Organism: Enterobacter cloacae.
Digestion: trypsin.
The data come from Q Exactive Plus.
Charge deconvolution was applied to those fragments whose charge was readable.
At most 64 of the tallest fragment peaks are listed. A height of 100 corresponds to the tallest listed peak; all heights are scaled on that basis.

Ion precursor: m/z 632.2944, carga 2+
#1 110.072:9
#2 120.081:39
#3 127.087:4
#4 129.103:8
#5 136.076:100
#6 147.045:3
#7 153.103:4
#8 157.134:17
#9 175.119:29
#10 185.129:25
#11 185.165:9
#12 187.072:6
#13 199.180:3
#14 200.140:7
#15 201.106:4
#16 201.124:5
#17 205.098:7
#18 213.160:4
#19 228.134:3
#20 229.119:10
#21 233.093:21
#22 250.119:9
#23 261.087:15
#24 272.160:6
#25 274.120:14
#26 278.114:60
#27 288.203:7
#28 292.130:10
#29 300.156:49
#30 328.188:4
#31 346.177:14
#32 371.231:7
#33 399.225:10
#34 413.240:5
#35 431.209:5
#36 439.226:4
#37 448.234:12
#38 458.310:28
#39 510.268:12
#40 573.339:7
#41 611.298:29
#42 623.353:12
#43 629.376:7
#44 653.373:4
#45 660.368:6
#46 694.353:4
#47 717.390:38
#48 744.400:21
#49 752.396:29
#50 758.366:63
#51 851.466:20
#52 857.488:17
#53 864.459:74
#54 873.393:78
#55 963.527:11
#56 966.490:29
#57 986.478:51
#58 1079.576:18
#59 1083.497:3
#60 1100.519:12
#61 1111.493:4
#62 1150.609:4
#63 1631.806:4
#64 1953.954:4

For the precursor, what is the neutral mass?
1262.574 Da, from (m/z − 1.00728) × 2.

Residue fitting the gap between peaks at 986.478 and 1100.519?
The gap is 114.041, which matches asparagine (N), residue mass 114.043.

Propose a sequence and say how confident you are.
YNIDFYC[+57.0215]LR
Match confidence: 99%

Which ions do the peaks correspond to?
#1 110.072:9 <n/a>
#2 120.081:39 <immonium F>
#3 127.087:4 <n/a>
#4 129.103:8 <n/a>
#5 136.076:100 <immonium Y>
#6 147.045:3 <n/a>
#7 153.103:4 <n/a>
#8 157.134:17 <n/a>
#9 175.119:29 <y1+>
#10 185.129:25 <n/a>
#11 185.165:9 <n/a>
#12 187.072:6 <n/a>
#13 199.180:3 <n/a>
#14 200.140:7 <int(NI-CO)>
#15 201.106:4 <n/a>
#16 201.124:5 <int(ID-CO)>
#17 205.098:7 <n/a>
#18 213.160:4 <n/a>
#19 228.134:3 <int(NI)>
#20 229.119:10 <int(ID)>
#21 233.093:21 <n/a>
#22 250.119:9 <a2+>
#23 261.087:15 <b2-NH3+>
#24 272.160:6 <n/a>
#25 274.120:14 <n/a>
#26 278.114:60 <b2+>
#27 288.203:7 <y2+>
#28 292.130:10 <n/a>
#29 300.156:49 <n/a>
#30 328.188:4 <n/a>
#31 346.177:14 <n/a>
#32 371.231:7 <n/a>
#33 399.225:10 <n/a>
#34 413.240:5 <n/a>
#35 431.209:5 <y3-NH3+>
#36 439.226:4 <n/a>
#37 448.234:12 <y3+>
#38 458.310:28 <n/a>
#39 510.268:12 <n/a>
#40 573.339:7 <n/a>
#41 611.298:29 <y4+>
#42 623.353:12 <n/a>
#43 629.376:7 <n/a>
#44 653.373:4 <n/a>
#45 660.368:6 <n/a>
#46 694.353:4 <n/a>
#47 717.390:38 <n/a>
#48 744.400:21 <n/a>
#49 752.396:29 <n/a>
#50 758.366:63 <y5+>
#51 851.466:20 <n/a>
#52 857.488:17 <n/a>
#53 864.459:74 <n/a>
#54 873.393:78 <y6+>
#55 963.527:11 <n/a>
#56 966.490:29 <n/a>
#57 986.478:51 <y7+>
#58 1079.576:18 <n/a>
#59 1083.497:3 <y8-NH3+>
#60 1100.519:12 <y8+>
#61 1111.493:4 <n/a>
#62 1150.609:4 <n/a>
#63 1631.806:4 <n/a>
#64 1953.954:4 <n/a>

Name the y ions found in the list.
y1, y2, y3, y4, y5, y6, y7 and y8.

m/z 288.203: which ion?
Assignment for m/z 288.203: y2+, i.e. the last 2 residues (LR), charge 1+.

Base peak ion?
The ion immonium Y accounts for m/z 136.076: the immonium ion of tyrosine.

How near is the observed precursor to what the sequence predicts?
That is an error of -0.9 ppm, since the calculated m/z is 632.2950.